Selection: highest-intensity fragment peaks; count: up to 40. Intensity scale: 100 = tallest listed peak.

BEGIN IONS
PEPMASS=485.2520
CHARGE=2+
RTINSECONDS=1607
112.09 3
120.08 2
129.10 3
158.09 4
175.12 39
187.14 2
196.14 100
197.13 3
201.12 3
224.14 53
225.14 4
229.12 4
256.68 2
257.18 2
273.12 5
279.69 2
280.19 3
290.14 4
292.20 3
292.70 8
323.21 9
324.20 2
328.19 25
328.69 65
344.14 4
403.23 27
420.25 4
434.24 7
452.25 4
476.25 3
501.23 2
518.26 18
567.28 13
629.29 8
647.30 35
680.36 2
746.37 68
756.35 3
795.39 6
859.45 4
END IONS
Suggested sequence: unassigned

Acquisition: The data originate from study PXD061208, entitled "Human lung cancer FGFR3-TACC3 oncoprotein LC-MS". The sample comes from Homo sapiens. Experimental condition: strain: A549; material: cell lysate immunoprecipitate; genotype: FGFR3 overexpression; extract: anti-FLAG immunoprecipitation. For digestion, trypsin was used. Instrument: Orbitrap Exploris 480; fragmentation: HCD.